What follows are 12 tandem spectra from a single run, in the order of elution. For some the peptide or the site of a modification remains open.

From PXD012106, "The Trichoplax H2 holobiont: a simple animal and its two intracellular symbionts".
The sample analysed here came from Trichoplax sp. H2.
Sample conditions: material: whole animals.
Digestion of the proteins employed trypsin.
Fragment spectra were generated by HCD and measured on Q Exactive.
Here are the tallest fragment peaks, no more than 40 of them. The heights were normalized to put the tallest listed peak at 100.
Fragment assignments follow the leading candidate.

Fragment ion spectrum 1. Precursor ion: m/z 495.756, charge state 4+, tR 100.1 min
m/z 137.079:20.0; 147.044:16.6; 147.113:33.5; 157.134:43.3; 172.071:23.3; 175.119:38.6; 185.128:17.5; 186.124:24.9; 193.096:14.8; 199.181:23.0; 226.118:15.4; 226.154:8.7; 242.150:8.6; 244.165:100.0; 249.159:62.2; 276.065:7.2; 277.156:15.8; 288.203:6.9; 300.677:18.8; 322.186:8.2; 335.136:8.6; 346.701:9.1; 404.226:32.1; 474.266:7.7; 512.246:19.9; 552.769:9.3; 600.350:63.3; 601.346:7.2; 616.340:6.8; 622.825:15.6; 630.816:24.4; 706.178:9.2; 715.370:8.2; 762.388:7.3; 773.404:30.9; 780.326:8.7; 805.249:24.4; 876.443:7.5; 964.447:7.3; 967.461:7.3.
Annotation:
| m/z | ion |
|---|---|
| 175.119 | y1 +R |
| 404.226 | y3 +TQ |
| 600.350 | y5 +PV |
| 300.677 | y5++ |
| 715.370 | y6 +D |
| 773.404 | y13++ |
| 335.136 | b3 +YGN |
| 193.096 | a2 |
Sequence: YGNVSDC(cam)VIKKDPVTQR as its M+1 isotope
Est. probability: 90%
Modified residues: carbamidomethylation on C7; Share of listed intensity explained: 26%; Order not fixed by the main ion series: Y1-N3, S5-K11, P13-V14, T15-Q16

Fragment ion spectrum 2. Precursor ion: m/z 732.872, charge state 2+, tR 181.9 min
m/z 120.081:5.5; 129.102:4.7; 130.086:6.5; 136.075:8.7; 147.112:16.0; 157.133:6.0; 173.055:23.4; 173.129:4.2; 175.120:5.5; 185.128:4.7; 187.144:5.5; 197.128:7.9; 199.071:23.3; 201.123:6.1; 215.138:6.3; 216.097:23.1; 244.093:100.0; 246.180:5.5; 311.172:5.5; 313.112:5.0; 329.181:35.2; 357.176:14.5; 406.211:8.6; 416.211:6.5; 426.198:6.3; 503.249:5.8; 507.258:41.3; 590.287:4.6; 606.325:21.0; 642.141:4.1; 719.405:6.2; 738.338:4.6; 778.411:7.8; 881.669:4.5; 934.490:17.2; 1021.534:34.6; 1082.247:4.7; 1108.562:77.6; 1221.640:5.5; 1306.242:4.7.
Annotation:
| m/z | ion |
|---|---|
| 147.112 | y1 +K |
| 246.180 | y2 +V |
| 406.211 | y3 +C(cam) |
| 507.258 | y4 +T |
| 606.325 | y5 +V |
| 719.405 | y6 +L |
| 934.490 | y8 +SQ |
| 1021.534 | y9 +S |
| 1108.562 | y10 +S |
| 1221.640 | y11 +I |
| 173.055 | b2 +N(deam)G |
| 244.093 | b3 +A |
| 357.176 | b4 +I |
| 129.102 | y1-H2O |
| 130.086 | y1-NH3 |
| 426.198 | b5-H2O |
| 216.097 | a3 |
| 329.181 | a4 |
| 157.133 | internal AI-CO |
| 173.129 | internal IS-CO |
| 185.128 | internal AI |
| 201.123 | internal IS |
| 416.211 | internal SSQL |
Sequence: N(deam)GAISSSQLVTC(cam)VK
Est. probability: 98%
Modified residues: deamidation on N1 and carbamidomethylation on C12; Share of listed intensity explained: 81%; Order not fixed by the main ion series: N1-G2, S7-Q8

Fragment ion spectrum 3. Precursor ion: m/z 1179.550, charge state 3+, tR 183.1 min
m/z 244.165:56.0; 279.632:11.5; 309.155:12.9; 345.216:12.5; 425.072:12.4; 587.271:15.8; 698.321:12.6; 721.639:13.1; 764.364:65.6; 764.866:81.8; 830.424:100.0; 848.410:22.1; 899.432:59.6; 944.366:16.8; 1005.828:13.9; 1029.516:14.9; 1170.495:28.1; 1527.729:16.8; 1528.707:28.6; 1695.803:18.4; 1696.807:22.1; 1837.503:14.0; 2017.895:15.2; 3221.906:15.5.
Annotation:
| m/z | ion |
|---|---|
| 244.165 | y2 +PK |
| 345.216 | y3 +T |
| 830.424 | y8 |
| 1029.516 | y10 +AQ |
| 1527.729 | y15 |
| 764.364 | y15++ |
| 1695.803 | y17 +PA |
| 848.410 | y17++ |
| 1170.495 | b10 |
| 764.866 | y15++ 13C |
| 1696.807 | y17 13C |
Sequence: NIPDDTEEQQPQTIETPAPASQDAQPESTATPK as its M+2 isotope
Est. probability: 60%

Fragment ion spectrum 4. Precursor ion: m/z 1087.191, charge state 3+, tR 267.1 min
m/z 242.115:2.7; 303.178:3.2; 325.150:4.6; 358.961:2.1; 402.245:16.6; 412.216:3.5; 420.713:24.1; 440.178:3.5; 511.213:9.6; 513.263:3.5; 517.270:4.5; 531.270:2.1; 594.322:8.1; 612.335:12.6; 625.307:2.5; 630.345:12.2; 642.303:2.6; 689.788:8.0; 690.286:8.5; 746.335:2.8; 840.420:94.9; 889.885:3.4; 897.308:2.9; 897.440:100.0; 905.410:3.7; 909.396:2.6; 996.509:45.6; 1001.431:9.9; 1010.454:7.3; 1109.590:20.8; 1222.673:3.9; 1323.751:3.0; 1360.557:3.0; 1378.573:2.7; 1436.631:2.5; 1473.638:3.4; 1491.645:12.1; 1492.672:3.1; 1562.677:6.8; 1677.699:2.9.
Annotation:
| m/z | ion |
|---|---|
| 303.178 | y2 +QR |
| 402.245 | y3 +V |
| 517.270 | y4 +D |
| 840.420 | y7 +PPE |
| 420.713 | y7++ |
| 897.440 | y8 +G |
| 996.509 | y9 +V |
| 1109.590 | y10 +I |
| 1222.673 | y11 +L |
| 531.270 | b6 |
| 630.345 | b7 +V |
| 905.410 | b9 +C(cam)N(deam) |
| 1378.573 | b14 |
| 1491.645 | b15 +I |
| 1562.677 | b16 +A |
| 1677.699 | b17 +D |
| 412.216 | b5-H2O |
| 513.263 | b6-H2O |
| 612.335 | b7-H2O |
| 1001.431 | b11-H2O |
| 1360.557 | b14-H2O |
| 1473.638 | b15-H2O |
Sequence: VATGTTVC(cam)N(deam)GGC(cam)QAIADTGTTLIVGPPEDVQR
Est. probability: 95%
Modified residues: carbamidomethylation on C8, deamidation on N9 and carbamidomethylation on C12; Share of listed intensity explained: 83%; Order not fixed by the main ion series: V1-T6, C8-N9, G10-A14, T18-T21, P26-E28, Q31-R32

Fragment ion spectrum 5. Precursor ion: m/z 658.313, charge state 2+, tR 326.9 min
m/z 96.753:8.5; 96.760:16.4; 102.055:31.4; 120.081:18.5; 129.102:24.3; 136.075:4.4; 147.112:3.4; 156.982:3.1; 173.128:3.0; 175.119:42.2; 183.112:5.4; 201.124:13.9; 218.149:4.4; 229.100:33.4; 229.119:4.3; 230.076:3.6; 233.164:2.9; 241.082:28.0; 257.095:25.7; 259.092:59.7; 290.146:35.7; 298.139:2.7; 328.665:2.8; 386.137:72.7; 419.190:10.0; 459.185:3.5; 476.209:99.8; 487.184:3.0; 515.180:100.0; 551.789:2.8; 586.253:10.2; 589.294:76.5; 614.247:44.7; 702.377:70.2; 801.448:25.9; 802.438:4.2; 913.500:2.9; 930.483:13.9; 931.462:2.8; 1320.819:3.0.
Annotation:
| m/z | ion |
|---|---|
| 175.119 | y1 +R |
| 290.146 | y2 +D |
| 419.190 | y3 +E |
| 476.209 | y4 +G |
| 589.294 | y5 +I |
| 702.377 | y6 +I |
| 801.448 | y7 +V |
| 930.483 | y8 +E |
| 257.095 | b2 +C(pyrocam)I |
| 386.137 | b3 +E |
| 515.180 | b4 +E |
| 614.247 | b5 +V |
| 459.185 | y4-NH3 |
| 229.100 | a2 |
| 487.184 | a4 |
| 586.253 | a5 |
| 201.124 | internal EV-CO |
| 229.119 | internal EV |
| 241.082 | internal EE-H2O |
| 259.092 | internal EE |
| 102.055 | imm(E) |
Sequence: C(pyrocam)IEEVIIGEDR
Est. probability: 75%

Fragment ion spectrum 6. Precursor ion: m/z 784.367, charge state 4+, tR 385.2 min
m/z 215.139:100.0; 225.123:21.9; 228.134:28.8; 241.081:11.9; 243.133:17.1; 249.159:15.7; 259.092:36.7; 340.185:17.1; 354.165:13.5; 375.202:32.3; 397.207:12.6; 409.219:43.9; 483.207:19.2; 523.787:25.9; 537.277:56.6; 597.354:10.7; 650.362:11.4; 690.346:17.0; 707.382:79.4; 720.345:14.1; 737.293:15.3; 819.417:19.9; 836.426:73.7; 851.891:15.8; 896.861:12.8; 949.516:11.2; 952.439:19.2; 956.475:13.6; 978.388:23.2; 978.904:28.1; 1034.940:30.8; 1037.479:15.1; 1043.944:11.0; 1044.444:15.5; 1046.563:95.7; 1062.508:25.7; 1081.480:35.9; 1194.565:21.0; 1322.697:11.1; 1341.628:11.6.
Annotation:
| m/z | ion |
|---|---|
| 409.219 | y3 +SFR |
| 537.277 | y4 +Q |
| 650.362 | y5 +L |
| 707.382 | y6 +G |
| 836.426 | y7 +E |
| 949.516 | y8 +I |
| 1046.563 | y9 +P |
| 523.787 | y9++ |
| 1322.697 | y11 +YL |
| 243.133 | b2 +EI |
| 978.388 | b8 |
| 1043.944 | b17++ |
| 225.123 | b2-H2O |
| 354.165 | b3-H2O |
| 483.207 | b4-H2O |
| 896.861 | b15-H2O++ |
| 1034.940 | b17-H2O++ |
| 215.139 | a2 |
| 228.134 | internal LN |
| 241.081 | internal EE-H2O |
| 259.092 | internal EE |
| 340.185 | internal PIE |
| 397.207 | internal PIEG |
| 1044.444 | b17++ 13C |
Sequence: EIEEMMSQDHSLNHEYLPIEGLQSFR as its M+2 isotope
Est. probability: 90%
Modified residues: none; Share of listed intensity explained: 72%; Order not fixed by the main ion series: E1-I2, E3-Q8, D9-E15, Y16-L17, S24-R26

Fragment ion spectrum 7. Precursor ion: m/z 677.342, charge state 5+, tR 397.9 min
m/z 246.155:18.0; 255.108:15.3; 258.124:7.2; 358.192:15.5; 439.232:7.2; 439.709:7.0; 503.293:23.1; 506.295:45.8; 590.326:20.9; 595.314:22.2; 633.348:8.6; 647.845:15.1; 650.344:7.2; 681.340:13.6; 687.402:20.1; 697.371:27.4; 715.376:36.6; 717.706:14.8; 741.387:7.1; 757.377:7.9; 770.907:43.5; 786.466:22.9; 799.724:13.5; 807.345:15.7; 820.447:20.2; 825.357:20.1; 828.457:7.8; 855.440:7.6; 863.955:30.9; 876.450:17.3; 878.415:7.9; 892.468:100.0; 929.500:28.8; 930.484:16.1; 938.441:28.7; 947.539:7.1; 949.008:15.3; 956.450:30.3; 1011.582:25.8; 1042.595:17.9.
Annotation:
| m/z | ion |
|---|---|
| 246.155 | y2 +AR |
| 503.293 | y4 +KE |
| 715.376 | y6 +PD |
| 358.192 | y6++ |
| 828.457 | y7 +L |
| 929.500 | y8 +T |
| 1042.595 | y9 +I |
| 590.326 | y10++ +H |
| 647.845 | y11++ +D |
| 697.371 | y12++ +V |
| 770.907 | y13++ +F |
| 820.447 | y14++ +V |
| 863.955 | y15++ +S |
| 892.468 | y16++ +G |
| 595.314 | y16+++ |
| 949.008 | y17++ +L |
| 956.450 | b9 |
| 855.440 | y15-NH3++ |
| 825.357 | b8-H2O |
| 938.441 | b9-H2O |
| 258.124 | internal WA |
Sequence: EGYTHGPTLWAGTNLGSVFVDHITLPDKEAR as its M+1 isotope
Est. probability: 75%
Other contenders: EGYTHGPTLWAGTN(deam)LGSVFVDHITLPDKEAR (10%)
The 1 Da shift has two readings: isotope or deamidation.

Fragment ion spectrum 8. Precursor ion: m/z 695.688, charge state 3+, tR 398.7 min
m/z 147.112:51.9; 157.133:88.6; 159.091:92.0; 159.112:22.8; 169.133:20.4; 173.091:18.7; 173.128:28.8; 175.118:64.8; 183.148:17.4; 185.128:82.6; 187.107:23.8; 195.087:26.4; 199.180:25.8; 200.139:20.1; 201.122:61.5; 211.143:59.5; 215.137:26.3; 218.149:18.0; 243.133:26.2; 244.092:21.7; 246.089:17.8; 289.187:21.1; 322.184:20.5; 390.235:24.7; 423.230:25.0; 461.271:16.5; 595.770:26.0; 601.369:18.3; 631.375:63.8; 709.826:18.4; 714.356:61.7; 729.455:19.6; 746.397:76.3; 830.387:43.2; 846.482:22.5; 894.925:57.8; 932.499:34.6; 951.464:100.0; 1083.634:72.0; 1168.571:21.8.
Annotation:
| m/z | ion |
|---|---|
| 147.112 | y1 +K |
| 218.149 | y2 +A |
| 289.187 | y3 +A |
| 390.235 | y4 +T |
| 461.271 | y5 +A |
| 631.375 | y7 +GL |
| 746.397 | y8 +D |
| 932.499 | y10 +SV |
| 200.139 | y2-H2O |
| 201.122 | y2-NH3 |
| 187.107 | y4-NH3++ |
Sequence: MTGLVNEMLYSVDGLATAAK as its M+1 isotope
Est. probability: 90%
Modified residues: none; Share of listed intensity explained: 26%; Order not fixed by the main ion series: M1-Y10, S11-V12, G14-L15

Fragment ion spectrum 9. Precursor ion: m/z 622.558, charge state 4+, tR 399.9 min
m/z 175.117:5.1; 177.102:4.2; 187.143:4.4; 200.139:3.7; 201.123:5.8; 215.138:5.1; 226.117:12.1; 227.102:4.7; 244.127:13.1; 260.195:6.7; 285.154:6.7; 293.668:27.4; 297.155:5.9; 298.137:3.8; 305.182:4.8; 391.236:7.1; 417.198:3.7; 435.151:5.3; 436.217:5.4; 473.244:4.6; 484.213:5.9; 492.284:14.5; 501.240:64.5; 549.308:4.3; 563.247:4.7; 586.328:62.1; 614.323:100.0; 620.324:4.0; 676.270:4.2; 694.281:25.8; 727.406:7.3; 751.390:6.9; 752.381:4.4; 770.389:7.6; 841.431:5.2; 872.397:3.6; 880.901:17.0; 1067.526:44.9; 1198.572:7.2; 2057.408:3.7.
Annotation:
| m/z | ion |
|---|---|
| 260.195 | y2 +LK |
| 391.236 | y3 +M |
| 492.284 | y4 +T |
| 770.389 | y6 +FM |
| 841.431 | y7 +A |
| 1067.526 | y9 +PE |
| 1198.572 | y10 +M |
| 880.901 | y15++ |
| 501.240 | b4 |
| 614.323 | b5 +I |
| 727.406 | b6 +L |
| 752.381 | y6-H2O |
| 872.397 | y15-NH3++ |
| 484.213 | b4-NH3 |
| 473.244 | a4 |
| 586.328 | a5 |
| 227.102 | internal PE |
| 244.127 | internal DK |
| 298.137 | internal PEA |
| 435.151 | internal N(deam)GFD |
Sequence: TRENILN(deam)GFDKMPEAFMTMLK
Est. probability: 90%
Modified residues: deamidation on N7; Share of listed intensity explained: 72%; Order not fixed by the main ion series: T1-N4, N7-K11, P13-E14, F16-M17, L20-K21

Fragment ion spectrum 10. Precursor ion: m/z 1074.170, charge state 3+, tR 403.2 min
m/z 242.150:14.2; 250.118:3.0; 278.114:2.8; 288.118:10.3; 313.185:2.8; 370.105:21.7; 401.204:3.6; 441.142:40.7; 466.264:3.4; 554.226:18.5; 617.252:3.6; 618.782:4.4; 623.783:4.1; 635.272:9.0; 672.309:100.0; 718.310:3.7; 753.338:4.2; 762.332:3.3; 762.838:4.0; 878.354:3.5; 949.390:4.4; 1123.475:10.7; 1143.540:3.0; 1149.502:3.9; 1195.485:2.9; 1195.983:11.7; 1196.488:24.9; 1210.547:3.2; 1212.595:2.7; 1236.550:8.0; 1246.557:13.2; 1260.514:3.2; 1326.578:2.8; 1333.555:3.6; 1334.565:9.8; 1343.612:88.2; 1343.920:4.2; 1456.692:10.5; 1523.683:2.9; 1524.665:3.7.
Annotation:
| m/z | ion |
|---|---|
| 635.272 | y4 |
| 878.354 | y6 +NE |
| 949.390 | y7 +A |
| 1149.502 | y9 +SL |
| 1246.557 | y10 +P |
| 623.783 | y10++ |
| 1343.612 | y11 +P |
| 672.309 | y11++ |
| 1456.692 | y12 +L |
| 1123.475 | b10 |
| 1236.550 | b11 +I |
| 1326.578 | y11-NH3 |
| 617.252 | b6-NH3 |
| 242.150 | internal LQ |
| 288.118 | internal SEA |
| 313.185 | internal ALQ |
| 401.204 | internal ISEA |
| 466.264 | internal PPSLA |
Sequence: LANN(deam)GYTMQEISEALQLPPSLANEWC(cam)NR
Est. probability: 70%
Other contenders: LAN(deam)NGYTMQEISEALQLPPSLANEWC(cam)NR (15%)
The peaks do not settle the modification site.

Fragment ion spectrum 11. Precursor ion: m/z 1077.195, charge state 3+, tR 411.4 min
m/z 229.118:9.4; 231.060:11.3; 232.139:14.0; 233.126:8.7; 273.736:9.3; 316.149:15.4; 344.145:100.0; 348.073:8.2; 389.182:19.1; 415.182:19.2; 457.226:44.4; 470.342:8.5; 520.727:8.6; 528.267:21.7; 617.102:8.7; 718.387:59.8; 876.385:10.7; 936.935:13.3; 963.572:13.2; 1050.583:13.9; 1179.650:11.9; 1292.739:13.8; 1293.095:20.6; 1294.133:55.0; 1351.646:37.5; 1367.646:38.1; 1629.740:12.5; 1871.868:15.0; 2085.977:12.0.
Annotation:
| m/z | ion |
|---|---|
| 232.139 | y2 +GR |
| 718.387 | y6 |
| 1050.583 | y9 +FGK |
| 1367.646 | y12 +SDD |
| 1629.740 | y14 +FD |
| 1871.868 | y16 +EI |
| 2085.977 | y18 +TI |
| 1294.133 | y22++ |
| 231.060 | b2 +DD |
| 344.145 | b3 +I |
| 457.226 | b4 +I |
| 528.267 | b5 +A |
| 316.149 | a3 |
| 229.118 | internal DI |
| 389.182 | internal PYQ |
Sequence: DDIIANPYQITIEIFDSDDFGKPEFIGR as its M+1 isotope
Est. probability: 55%
Other contenders: DDIIAN(deam)PYQITIEIFDSDDFGKPEFIGR (35%)
The 1 Da shift has two readings: isotope or deamidation.

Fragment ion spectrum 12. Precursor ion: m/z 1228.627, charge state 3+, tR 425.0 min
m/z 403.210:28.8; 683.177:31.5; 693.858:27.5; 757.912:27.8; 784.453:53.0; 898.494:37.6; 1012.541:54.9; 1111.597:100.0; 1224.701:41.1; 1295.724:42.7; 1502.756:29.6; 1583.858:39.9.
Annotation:
| m/z | ion |
|---|---|
| 784.453 | y8 |
| 898.494 | y9 +N |
| 1012.541 | y10 +N |
| 1111.597 | y11 +V |
| 1224.701 | y12 +L |
| 1295.724 | y13 +A |
Sequence: DLDQATPKDFIAAAEEVDAVTWALVNNPEVAAGLK as its M+2 isotope
Est. probability: 60%